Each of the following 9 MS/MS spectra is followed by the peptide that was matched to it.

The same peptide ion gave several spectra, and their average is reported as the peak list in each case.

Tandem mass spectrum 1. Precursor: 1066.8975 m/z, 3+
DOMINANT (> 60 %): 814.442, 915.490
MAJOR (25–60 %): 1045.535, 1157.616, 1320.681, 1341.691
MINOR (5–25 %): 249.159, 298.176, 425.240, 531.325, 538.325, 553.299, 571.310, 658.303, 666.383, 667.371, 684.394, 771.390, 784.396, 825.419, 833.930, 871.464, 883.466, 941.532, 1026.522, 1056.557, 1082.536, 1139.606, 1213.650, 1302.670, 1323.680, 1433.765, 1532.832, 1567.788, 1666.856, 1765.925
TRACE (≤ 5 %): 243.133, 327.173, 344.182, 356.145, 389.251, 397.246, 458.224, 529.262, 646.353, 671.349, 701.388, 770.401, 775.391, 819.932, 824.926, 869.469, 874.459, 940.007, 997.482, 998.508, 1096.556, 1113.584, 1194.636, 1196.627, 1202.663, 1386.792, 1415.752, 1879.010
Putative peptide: ETLNLLKEN(deam)GVEPEVVLYLETPADAATLR (98%)
Peak assignments: y3 +TLR = 389.251; y5 +AA = 531.325; y6 +D = 646.353; y8 +PA = 814.442; y9 +T = 915.490; y11 +LE = 1157.616; y12 +Y = 1320.681; y13 +L = 1433.765; y14 +V = 1532.832; b3 +ETL = 344.182; b4 +N = 458.224; b5 +L = 571.310; b6 +L = 684.394; b8 +KE = 941.532; b9 +N(deam) = 1056.557; b10 +G = 1113.584; b12 +VE = 1341.691; b12^2+ = 671.349; b14 +PE = 1567.788; b14^2+ = 784.396; b15 +V = 1666.856; b15^2+ = 833.930; b16 +V = 1765.925; b16^2+ = 883.466; b17 +L = 1879.010; b17^2+ = 940.007; y10-18 = 1026.522; y11-18 = 1139.606; y12-18 = 1302.670; y13-18 = 1415.752; b5-18 = 553.299; b6-18 = 666.383; b6-17 = 667.371; b10-17 = 1096.556; b11-18 = 1194.636; b12-18 = 1323.680; b14-18^2+ = 775.391; b15-18^2+ = 824.926; b15-17^2+ = 825.419; b16-18^2+ = 874.459; internal LE = 243.133; internal EPE = 356.145; internal PEVV = 425.240; internal PEVVL = 538.325; internal PEVVLY = 701.388

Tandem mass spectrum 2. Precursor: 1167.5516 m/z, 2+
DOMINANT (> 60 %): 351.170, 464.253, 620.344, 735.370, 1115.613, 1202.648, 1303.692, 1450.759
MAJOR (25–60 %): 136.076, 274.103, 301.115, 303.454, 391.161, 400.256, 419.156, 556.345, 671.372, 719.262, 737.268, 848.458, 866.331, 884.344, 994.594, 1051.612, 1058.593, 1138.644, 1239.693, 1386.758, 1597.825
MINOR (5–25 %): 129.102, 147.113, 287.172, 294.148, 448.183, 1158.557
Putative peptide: GDTYN(deam)GQFFTSGPLIDGVLGM(ox)K (99%)
Peak assignments: y1 +K = 147.113; y2 +M(ox) = 294.148; y3 +G = 351.170; y4 +L = 464.253; y6 +GV = 620.344; y7 +D = 735.370; y8 +I = 848.458; y10 +PL = 1058.593; y11 +G = 1115.613; y12 +S = 1202.648; y13 +T = 1303.692; y14 +F = 1450.759; y15 +F = 1597.825; b3 +GDT = 274.103; b7 = 737.268; b8 +F = 884.344; y1-18 = 129.102; y3-64 = 287.172; y4-64 = 400.256; y6-64 = 556.345; y7-64 = 671.372; y10-64 = 994.594; y11-64 = 1051.612; y12-64 = 1138.644; y13-64 = 1239.693; y14-64 = 1386.758; b4-18 = 419.156; b7-18 = 719.262; b8-18 = 866.331; precursor-18^2+ = 1158.557; internal N(deam)GQ = 301.115; internal N(deam)GQF = 448.183; Y immonium = 136.076

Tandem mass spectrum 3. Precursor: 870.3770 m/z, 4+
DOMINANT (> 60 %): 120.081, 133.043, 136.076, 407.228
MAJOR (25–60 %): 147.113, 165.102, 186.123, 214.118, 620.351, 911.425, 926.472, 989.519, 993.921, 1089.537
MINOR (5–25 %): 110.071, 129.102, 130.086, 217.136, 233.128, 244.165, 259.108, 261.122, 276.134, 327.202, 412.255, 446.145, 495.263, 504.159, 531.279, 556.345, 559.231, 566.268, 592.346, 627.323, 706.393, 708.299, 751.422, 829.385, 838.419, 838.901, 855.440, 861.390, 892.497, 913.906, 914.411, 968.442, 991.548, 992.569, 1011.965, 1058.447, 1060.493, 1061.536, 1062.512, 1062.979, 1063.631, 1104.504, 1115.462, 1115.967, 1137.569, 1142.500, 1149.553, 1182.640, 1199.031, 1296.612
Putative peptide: FQTLHLDAYC(cam)NEC(cam)GNC(cam)AQFC(cam)PWNGKPYK (99%)
Peak assignments: y1 +K = 147.113; y3 +PY = 407.228; y5 +GK = 592.346; y6 +N = 706.393; y8 +PW = 989.519; y8^2+ = 495.263; y9 +C(cam) = 1149.553; y10 +F = 1296.612; y15^2+ = 913.906; y16^2+ +C(cam) = 993.921; y17^2+ +E = 1058.447; y18^2+ +N = 1115.462; b2 +FQ = 276.134; b5 +TLH = 627.323; b7 +LD = 855.440; b8 +A = 926.472; b9 +Y = 1089.537; y1-18 = 129.102; y1-17 = 130.086; b2-17 = 259.108; b7-17 = 838.419; a9 = 1061.536; internal GK = 186.123; internal PY-28 = 233.128; internal PY = 261.122; H immonium = 110.071; F immonium = 120.081; C(cam) immonium = 133.043; Y immonium = 136.076; y15^2+ M+1 = 914.411; y18^2+ M+1 = 1115.967

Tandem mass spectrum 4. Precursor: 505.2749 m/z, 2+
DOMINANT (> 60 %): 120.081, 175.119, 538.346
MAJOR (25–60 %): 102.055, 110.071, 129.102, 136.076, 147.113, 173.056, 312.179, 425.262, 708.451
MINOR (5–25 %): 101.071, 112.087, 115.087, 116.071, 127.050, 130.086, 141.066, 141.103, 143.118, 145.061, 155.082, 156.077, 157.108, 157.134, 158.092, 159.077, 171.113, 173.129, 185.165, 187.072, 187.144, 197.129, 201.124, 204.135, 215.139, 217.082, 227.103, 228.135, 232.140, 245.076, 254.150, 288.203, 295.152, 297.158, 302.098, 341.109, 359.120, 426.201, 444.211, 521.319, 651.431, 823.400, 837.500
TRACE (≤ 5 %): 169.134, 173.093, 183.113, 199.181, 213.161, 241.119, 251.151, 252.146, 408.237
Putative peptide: GDEGILLHR (99%)
Peak assignments: y1 +R = 175.119; y2 +H = 312.179; y3 +L = 425.262; y4 +L = 538.346; y5 +I = 651.431; y6 +G = 708.451; y7 +E = 837.500; b2 +GD = 173.056; b3 +E = 302.098; b4 +G = 359.120; y1-18 = 157.108; y1-17 = 158.092; y2-17 = 295.152; y3-17 = 408.237; y4-17 = 521.319; b4-18 = 341.109; a2 = 145.061; internal GI-28 = 143.118; internal EG-28 = 159.077; internal GI = 171.113; internal EG = 187.072; internal DE-28 = 217.082; internal DE = 245.076; internal LH = 251.151; E immonium = 102.055; H immonium = 110.071; R-17 immonium = 112.087

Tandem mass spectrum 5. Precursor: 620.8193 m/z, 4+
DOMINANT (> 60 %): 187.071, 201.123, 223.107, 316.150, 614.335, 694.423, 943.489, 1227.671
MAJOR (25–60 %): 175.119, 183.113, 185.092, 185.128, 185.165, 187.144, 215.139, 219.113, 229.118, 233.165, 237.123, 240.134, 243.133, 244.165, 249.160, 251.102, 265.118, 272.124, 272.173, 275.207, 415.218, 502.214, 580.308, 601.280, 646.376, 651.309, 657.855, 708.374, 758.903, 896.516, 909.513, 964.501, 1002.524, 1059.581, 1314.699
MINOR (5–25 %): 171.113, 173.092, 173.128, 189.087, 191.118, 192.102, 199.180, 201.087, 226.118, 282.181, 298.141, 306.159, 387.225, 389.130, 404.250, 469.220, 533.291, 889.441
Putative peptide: GESDLVLSYTTSPAYHILEEKK (99%)
Peak assignments: y2 +KK = 275.207; y3 +E = 404.250; y4 +E = 533.291; y5 +L = 646.376; y7 +HI = 896.516; y8 +Y = 1059.581; y10 +PA = 1227.671; y10^2+ = 614.335; y11 +S = 1314.699; y11^2+ = 657.855; y12^2+ +T = 708.374; y13^2+ +T = 758.903; b2 +GE = 187.071; b4 +SD = 389.130; b5 +L = 502.214; b6 +V = 601.280; y3-17 = 387.225; internal SDL-18 = 298.141; internal SDL = 316.150; internal SDLV = 415.218; internal PAYH = 469.220

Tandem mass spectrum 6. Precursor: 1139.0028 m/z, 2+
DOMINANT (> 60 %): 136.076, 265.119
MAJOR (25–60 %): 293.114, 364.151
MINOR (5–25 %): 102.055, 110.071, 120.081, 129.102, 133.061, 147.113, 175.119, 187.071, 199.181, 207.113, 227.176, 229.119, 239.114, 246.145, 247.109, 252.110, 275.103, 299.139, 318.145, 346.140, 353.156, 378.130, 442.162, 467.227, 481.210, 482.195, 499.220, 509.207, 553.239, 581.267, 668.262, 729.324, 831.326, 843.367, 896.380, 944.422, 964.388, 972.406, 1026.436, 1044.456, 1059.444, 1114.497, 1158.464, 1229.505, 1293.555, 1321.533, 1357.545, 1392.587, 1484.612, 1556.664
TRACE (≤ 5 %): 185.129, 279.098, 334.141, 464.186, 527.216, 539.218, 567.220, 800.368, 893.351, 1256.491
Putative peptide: EYAYYDAENHTLDFDALIN (90%)
Peak assignments: y1 +N = 133.061; y2 +I = 246.145; b2 +EY = 293.114; b3 +A = 364.151; b4 +Y = 527.216; b10 = 1256.491; b11 +T = 1357.545; y2-17 = 229.119; b2-18 = 275.103; b3-18 = 346.140; b4-18 = 509.207; a1 = 102.055; a2 = 265.119; a4 = 499.220; internal AL = 185.129; internal DA = 187.071; internal LI-28 = 199.181; internal LI = 227.176; internal HT = 239.114; internal NH = 252.110; internal YD = 279.098; internal FDA = 334.141; internal NHT = 353.156; internal DFD = 378.130; internal YYD = 442.162; internal HTLD = 467.227; internal ENHT = 482.195; H immonium = 110.071; F immonium = 120.081; Y immonium = 136.076

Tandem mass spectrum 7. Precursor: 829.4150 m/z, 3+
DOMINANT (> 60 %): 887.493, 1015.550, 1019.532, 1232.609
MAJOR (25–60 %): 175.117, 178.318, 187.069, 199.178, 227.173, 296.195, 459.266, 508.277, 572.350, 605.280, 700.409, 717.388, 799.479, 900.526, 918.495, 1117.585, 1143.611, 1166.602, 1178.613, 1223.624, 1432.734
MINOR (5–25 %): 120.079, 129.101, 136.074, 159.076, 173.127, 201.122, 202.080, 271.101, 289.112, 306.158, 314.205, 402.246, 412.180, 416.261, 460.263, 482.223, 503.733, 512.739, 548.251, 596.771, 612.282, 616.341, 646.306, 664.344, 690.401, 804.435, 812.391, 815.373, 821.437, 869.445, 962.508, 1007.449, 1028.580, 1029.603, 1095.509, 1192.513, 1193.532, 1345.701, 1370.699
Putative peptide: EVVNAAC(cam)AVDAGSVDQTVQLGQVR (90%)
Peak assignments: y1 +R = 175.117; y3 +QV = 402.246; y4 +G = 459.266; y5 +L = 572.350; y6 +Q = 700.409; y7 +V = 799.479; y8 +T = 900.526; y9 +Q = 1028.580; y10 +D = 1143.611; b8 = 815.373; a2 = 201.122; y4 M+1 = 460.263

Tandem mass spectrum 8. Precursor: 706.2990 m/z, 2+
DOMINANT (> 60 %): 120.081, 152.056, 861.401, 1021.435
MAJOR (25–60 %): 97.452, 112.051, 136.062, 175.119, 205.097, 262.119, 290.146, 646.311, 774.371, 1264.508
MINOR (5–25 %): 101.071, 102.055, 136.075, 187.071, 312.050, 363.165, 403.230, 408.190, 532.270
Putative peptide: FGGEC(cam)SQNEIDR (99%)
Peak assignments: y1 +R = 175.119; y2 +D = 290.146; y3 +I = 403.230; y4 +E = 532.270; y5 +N = 646.311; y6 +Q = 774.371; y7 +S = 861.401; y8 +C(cam) = 1021.435; y11 +GGE = 1264.508; b2 +FG = 205.097; b3 +G = 262.119; internal GE = 187.071; Q immonium = 101.071; E immonium = 102.055; F immonium = 120.081

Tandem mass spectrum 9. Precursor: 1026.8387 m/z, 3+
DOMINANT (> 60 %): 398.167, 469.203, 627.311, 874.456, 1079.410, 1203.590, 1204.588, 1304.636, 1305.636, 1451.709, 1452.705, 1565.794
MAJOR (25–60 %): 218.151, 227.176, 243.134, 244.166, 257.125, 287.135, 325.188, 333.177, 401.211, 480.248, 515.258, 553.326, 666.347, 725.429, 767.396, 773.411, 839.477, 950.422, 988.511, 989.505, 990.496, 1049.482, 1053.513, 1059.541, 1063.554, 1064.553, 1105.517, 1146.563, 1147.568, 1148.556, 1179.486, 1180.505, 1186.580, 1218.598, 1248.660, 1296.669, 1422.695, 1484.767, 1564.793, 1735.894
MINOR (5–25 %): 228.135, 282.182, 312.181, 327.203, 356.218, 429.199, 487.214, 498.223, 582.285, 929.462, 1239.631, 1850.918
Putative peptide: ETGQALSALEDLDGLLFTGSAN(deam)TGYQLHR (90%)
Peak assignments: y2 +HR = 312.181; y4 +QL = 553.326; y6 +GY = 773.411; y7 +T = 874.456; y8 +N(deam) = 989.505; y10 +SA = 1147.568; y11 +G = 1204.588; y12 +T = 1305.636; y13 +F = 1452.705; y14 +L = 1565.794; y16 +GL = 1735.894; y17 +D = 1850.918; y24^2+ = 1296.669; b5 = 487.214; y11-18 = 1186.580; b4-18 = 398.167; b5-18 = 469.203; b6-18 = 582.285; internal GQA = 257.125; internal TGQ = 287.135; internal SALE = 401.211; internal ALED = 429.199; y8 M+1 = 990.496; y10 M+1 = 1148.556

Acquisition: Organism: Escherichia coli. Fragmentation: HCD.